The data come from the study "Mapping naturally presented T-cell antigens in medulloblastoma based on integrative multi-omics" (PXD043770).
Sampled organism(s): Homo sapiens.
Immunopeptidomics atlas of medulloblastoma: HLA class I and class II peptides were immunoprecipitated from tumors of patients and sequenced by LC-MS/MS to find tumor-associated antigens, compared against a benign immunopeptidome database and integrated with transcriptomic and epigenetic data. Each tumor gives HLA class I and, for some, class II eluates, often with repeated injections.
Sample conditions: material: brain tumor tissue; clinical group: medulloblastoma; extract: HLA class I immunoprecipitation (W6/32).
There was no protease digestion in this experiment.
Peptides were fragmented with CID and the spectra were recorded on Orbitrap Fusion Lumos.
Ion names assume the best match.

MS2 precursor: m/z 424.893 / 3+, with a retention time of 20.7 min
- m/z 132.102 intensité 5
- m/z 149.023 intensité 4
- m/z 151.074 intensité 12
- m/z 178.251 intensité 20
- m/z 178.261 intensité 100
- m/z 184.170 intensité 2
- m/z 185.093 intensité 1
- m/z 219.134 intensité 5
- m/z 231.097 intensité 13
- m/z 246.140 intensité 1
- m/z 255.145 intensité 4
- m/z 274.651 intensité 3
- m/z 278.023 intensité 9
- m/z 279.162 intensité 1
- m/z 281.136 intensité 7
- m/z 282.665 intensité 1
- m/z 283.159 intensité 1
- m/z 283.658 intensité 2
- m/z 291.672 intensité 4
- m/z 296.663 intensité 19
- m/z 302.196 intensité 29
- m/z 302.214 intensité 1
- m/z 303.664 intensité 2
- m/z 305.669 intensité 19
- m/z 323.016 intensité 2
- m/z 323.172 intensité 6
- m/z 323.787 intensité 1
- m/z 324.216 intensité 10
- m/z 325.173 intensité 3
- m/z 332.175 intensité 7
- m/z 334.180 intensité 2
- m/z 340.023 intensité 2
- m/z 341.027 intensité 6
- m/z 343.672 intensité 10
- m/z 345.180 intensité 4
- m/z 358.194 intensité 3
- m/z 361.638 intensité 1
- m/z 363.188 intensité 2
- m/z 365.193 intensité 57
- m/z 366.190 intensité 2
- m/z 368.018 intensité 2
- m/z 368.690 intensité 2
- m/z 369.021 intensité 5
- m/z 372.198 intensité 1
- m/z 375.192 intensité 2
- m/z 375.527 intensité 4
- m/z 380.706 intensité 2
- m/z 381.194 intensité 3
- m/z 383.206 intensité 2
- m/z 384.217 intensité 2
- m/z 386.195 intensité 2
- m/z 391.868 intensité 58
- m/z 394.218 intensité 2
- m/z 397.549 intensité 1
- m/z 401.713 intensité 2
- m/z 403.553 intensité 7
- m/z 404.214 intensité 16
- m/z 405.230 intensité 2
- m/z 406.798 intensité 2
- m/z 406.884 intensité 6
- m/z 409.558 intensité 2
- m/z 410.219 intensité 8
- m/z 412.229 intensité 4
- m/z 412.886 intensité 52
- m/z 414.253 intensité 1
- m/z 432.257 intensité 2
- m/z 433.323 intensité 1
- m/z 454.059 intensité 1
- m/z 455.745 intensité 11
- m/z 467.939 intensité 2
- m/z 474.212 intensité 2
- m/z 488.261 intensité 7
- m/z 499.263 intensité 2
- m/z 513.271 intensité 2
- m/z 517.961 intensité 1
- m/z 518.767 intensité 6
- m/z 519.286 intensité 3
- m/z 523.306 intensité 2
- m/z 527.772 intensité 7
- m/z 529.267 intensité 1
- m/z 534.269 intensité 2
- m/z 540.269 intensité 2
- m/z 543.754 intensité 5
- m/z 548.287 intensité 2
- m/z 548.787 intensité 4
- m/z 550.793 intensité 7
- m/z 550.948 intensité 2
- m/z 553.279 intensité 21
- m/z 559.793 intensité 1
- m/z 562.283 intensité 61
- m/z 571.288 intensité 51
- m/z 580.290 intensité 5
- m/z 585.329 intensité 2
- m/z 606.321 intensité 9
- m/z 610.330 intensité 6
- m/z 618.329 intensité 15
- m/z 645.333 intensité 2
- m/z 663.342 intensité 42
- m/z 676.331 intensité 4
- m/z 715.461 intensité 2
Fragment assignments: 132.102 y1, 219.134 y2, 606.321 y6, 303.664 y6++, 663.342 y7, 332.175 y7++, 334.180 b3, 610.330 b5, 527.772 b10++, 571.288 b11++, 645.333 y7-H2O, 323.172 y7-H2O++, 518.767 b10-H2O++, 562.283 b11-H2O++
Peptide: YGIIYGMGAKSL 0.60
Observed mass: 1271.657 Da